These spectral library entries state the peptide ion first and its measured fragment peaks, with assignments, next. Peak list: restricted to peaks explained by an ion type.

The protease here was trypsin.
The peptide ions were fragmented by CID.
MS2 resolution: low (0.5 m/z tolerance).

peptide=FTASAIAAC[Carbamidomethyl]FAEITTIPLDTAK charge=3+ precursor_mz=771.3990
478.25 2 b5+
573.24 4 b6-H2O+
591.31 8 b6+
644.32 71 y6+
645.35 22 y6+ isotope
662.26 5 b7+
677.48 13 b13++
728.02 22 b14++
733.29 9 b8+
734.30 3 b8+ isotope
757.35 20 y7+
758.50 10 y7+ isotope
826.15 100 y15++
858.47 18 y8+
859.48 6 y8+ isotope
861.48 5 y16++
959.46 12 y9+
960.49 6 y9+ isotope
1032.56 2 y20++
1240.50 8 b12+
1241.47 4 b12+ isotope
Confidence: 99%